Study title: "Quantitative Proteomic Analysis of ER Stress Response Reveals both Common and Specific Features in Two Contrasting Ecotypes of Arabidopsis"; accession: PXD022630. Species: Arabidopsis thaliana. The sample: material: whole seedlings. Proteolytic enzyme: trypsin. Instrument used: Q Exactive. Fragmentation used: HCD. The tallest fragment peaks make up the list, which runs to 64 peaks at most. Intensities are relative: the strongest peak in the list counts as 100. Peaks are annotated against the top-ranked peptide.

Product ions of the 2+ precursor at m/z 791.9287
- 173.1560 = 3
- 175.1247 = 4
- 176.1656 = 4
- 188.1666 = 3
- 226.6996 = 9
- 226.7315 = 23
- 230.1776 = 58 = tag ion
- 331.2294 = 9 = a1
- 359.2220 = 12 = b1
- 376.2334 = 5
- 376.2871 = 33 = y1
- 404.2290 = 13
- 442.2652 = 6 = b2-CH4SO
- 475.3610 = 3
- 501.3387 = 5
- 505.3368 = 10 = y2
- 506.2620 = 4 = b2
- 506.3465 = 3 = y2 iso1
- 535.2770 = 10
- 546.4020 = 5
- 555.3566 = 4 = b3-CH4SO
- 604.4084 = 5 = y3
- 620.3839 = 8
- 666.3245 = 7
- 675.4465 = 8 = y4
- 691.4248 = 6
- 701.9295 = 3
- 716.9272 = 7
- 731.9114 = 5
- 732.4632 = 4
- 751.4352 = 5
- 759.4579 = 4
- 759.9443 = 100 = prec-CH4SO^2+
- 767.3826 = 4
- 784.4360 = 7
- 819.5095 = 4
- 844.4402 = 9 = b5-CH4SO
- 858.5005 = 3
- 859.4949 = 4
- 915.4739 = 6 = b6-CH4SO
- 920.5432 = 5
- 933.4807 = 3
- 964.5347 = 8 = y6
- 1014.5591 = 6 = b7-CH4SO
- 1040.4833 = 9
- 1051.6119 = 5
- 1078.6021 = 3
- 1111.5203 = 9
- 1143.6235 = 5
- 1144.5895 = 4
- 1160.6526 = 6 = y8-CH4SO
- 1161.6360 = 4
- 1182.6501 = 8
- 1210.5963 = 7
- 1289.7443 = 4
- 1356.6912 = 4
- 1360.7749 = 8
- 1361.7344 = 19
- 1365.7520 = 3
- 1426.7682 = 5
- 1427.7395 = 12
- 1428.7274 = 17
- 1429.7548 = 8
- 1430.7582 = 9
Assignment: (tmt)-EM(ox)IC(cam)EAVEK(tmt)
Estimated confidence: 90%
Next best: none close
PTMs: a TMT 6/10/11-plex tag on the N-terminus, oxidation on M2, carbamidomethylation on C4 and a TMT 6/10/11-plex tag on K9; Formula: C61[13C]8H117N13[15N]2O22S2; Order taken from the database: C4-E5